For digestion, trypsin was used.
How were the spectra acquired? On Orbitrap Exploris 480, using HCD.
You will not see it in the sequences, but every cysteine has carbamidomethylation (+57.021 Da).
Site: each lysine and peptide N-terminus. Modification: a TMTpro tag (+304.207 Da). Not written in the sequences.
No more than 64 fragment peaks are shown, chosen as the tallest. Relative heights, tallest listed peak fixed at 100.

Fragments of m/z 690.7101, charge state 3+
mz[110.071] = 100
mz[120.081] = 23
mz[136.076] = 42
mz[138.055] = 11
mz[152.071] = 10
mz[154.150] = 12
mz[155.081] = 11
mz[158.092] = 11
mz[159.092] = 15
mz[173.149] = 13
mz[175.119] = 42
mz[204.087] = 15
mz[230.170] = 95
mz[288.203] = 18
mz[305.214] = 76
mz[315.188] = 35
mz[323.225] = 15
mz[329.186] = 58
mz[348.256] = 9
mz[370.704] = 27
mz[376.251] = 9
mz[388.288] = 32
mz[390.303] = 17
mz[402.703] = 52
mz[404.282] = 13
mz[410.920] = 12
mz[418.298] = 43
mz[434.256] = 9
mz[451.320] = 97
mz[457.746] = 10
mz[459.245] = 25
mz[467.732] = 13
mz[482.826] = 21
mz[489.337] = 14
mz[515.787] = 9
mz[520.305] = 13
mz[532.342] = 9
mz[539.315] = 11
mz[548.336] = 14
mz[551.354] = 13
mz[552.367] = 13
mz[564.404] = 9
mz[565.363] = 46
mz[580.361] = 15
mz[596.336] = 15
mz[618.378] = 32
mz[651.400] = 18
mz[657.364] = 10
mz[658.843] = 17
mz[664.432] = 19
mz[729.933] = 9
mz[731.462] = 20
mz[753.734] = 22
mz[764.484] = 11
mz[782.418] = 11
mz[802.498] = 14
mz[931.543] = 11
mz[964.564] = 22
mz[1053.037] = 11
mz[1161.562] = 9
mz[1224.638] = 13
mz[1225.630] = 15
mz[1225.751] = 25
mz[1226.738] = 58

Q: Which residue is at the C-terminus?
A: K = lysine.

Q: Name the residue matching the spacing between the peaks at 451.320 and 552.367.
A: Gap 101.047: threonine (T), residue mass 101.048.

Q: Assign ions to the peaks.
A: 110.071: immonium H | 305.214: whole tag | 329.186: b3^2 | 402.703: b4^2 | 451.320: y1 | 459.245: b5^2 | 515.787: b6^2 | 520.305: b2 | 552.367: y2 | 657.364: b3

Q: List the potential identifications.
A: QSHM[Oxidation]LLIEDMTK
How sure: fairly high, 95%

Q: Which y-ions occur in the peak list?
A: y1 and y2.